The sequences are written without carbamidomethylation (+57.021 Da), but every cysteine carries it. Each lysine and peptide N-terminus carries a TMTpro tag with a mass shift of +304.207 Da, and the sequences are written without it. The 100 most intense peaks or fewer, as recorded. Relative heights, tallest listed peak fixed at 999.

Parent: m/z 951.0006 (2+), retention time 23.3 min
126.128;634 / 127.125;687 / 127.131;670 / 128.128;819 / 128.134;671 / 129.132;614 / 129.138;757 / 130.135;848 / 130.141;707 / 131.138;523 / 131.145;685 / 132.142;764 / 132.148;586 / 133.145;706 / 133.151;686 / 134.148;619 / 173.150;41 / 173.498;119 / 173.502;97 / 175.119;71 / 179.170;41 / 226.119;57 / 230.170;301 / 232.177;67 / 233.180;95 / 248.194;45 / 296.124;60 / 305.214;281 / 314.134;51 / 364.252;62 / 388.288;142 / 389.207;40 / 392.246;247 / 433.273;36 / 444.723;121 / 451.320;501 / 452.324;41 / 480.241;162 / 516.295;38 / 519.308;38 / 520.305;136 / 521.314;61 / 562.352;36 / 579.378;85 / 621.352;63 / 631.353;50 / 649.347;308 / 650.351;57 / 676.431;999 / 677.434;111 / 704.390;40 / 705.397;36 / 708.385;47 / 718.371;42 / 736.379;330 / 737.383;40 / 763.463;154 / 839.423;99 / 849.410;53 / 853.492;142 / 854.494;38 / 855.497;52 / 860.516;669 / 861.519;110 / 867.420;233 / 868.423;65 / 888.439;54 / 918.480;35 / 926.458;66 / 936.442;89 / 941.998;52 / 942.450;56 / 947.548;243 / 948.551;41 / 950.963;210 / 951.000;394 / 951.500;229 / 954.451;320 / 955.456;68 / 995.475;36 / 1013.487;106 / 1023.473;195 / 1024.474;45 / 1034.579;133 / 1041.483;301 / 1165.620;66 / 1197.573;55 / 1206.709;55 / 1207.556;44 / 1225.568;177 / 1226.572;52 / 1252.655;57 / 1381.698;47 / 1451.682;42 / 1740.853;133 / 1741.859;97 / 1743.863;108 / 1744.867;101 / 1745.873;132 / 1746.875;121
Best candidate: SQESMSSPSPQK - near certain, 99%
Elemental formula: C67[13C]14H135N17[15N]4O28S | Error: +0.5 ppm | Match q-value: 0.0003 | Protein's organism: Rattus norvegicus | Neutral mass: 1899.987 Da | Residues the ladder does not order: none
Peaks accounted for: 676.431: y3, 130.135: tag reporter, 128.128: tag reporter, 132.142: tag reporter, 129.138: tag reporter, 130.141: tag reporter, 133.145: tag reporter, 127.125: tag reporter, 133.151: tag reporter, 131.145: tag reporter, 128.134: tag reporter, 127.131: tag reporter, 860.516: y5, 126.128: tag reporter, 134.148: tag reporter, 129.132: tag reporter, 132.148: tag reporter, 131.138: tag reporter, 451.320: y1, 951.000: parent(2+), 736.379: b4, 954.451: b6, 649.347: b3, 1041.483: b7, 305.214: whole tag, 392.246: b1, 947.548: y6, 867.420: b5, 951.500: parent(2+) M+1, 1023.473: b7-18, 1225.568: b9, 763.463: y4, 520.305: b2, 1034.579: y7, 677.434: y3 M+1, 861.519: y5 M+1, 1013.487: a7, 839.423: a5, 936.442: b6-18, 579.378: y2, 955.456: b6 M+1, 926.458: a6, 1165.620: y8, 868.423: b5 M+1, 621.352: a3, 364.252: a1, 521.314: b2 M+1, 226.119: PQ internal, 650.351: b3 M+1, 1252.655: y9, 1197.573: a9, 849.410: b5-18, 941.998: parent-18(2+), 1226.572: b9 M+1, 708.385: a4, 1381.698: y10, 1024.474: b7-18 M+1, 1207.556: b9-18, 718.371: b4-18, 948.551: y6 M+1, 452.324: y1 M+1, 737.383: b4 M+1, 562.352: y2-17

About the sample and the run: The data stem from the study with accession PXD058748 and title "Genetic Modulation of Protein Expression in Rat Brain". Origin (species): Rattus norvegicus. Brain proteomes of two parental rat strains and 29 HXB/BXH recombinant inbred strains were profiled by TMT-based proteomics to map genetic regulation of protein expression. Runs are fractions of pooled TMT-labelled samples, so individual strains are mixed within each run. Sample conditions: material: whole brain. Peptides were produced with trypsin as the protease. These are HCD spectra acquired on Orbitrap Fusion.